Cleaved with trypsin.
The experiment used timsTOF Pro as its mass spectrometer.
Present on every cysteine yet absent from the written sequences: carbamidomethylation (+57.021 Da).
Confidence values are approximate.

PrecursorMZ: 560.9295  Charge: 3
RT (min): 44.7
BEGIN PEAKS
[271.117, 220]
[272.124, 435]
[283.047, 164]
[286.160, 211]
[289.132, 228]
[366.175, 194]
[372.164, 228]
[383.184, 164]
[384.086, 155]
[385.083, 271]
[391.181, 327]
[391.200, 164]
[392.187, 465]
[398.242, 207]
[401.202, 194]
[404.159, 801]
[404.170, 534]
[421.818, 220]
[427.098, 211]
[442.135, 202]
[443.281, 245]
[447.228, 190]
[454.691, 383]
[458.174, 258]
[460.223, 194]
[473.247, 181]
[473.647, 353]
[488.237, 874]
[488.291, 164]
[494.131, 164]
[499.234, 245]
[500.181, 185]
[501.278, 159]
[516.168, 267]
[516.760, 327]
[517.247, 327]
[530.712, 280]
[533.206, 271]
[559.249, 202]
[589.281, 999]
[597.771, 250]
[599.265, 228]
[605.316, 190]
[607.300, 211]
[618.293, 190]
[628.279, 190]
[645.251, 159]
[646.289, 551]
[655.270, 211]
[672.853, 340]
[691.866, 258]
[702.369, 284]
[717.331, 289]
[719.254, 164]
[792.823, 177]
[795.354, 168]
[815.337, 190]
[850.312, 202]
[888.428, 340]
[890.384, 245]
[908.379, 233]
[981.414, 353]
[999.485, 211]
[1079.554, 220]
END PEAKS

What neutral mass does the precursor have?
Using (m/z − 1.00728) × 3, the mass is 1679.767 Da.

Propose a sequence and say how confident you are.
CKDIEFDAITPDEK
How sure: high
Next best: n/a

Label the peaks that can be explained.
* 289.13 = b2
* 391.18 = y3
* 401.20 = int. DAIT
* 404.16 = b3
* 454.69 = b7++
* 488.24 = y4
* 499.23 = b4-H2O
* 517.25 = b4
* 589.28 = y5
* 618.29 = a5
* 628.28 = b5-H2O
* 646.29 = b5
* 702.37 = y6
* 888.43 = y8
* 908.38 = b7